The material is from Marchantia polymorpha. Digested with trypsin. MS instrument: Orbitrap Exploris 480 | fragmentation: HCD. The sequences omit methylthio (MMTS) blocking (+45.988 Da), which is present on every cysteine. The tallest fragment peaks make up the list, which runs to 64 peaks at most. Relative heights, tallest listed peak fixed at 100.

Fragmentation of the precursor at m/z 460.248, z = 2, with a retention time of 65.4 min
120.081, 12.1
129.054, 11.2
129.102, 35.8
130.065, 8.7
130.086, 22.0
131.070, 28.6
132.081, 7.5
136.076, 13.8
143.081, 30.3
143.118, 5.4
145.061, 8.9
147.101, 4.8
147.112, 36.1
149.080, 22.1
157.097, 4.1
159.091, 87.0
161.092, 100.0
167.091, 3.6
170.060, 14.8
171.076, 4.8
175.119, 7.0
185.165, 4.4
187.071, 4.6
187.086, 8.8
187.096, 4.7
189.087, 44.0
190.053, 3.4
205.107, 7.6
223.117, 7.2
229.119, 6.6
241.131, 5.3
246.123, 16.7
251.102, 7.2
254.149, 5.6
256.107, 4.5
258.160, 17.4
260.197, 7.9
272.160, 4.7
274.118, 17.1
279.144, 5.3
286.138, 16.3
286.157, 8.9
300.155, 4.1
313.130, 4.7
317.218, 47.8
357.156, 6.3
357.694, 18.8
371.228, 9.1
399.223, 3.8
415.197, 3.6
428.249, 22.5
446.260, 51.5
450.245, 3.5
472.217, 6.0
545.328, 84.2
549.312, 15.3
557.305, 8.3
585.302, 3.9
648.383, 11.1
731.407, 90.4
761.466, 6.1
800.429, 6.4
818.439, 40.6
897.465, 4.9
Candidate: TSWVEGLK [99%]
Molecular formula: C42H66N10O13
From protein: UDP-glucose 4,6-dehydratase (AXG93_4666s1170, A0A176W4M3)
Taxon: Marchantia polymorpha
Order taken from the database: none
Peak annotations: 161.092 [a2]; 731.407 [y6]; 159.091 [Imm-W]; 545.328 [y5]; 446.260 [y4]; 317.218 [y3]; 189.087 [b2]; 818.439 [y7]; 147.112 [y1]; 129.102 [y1-H2O]; 428.249 [y4-H2O]; 130.086 [y1-NH3]; 357.694 [y6-NH3 2+]; 258.160 [int. WV-CO]; 274.118 [int. SW]; 246.123 [int. SW-CO]; 286.138 [int. VEG]; 286.157 [int. WV]; 260.197 [y2]; 229.119 [int. VE]; 800.429 [y7-H2O]; 357.156 [b3-H2O]; 472.217 [int. WVEG]; 171.076 [b2-H2O]; 187.071 [int. EG]; 256.107 [int. SW-H2O]; 300.155 [int. EGL]; 399.223 [int. VEGL]; 415.197 [int. WVE]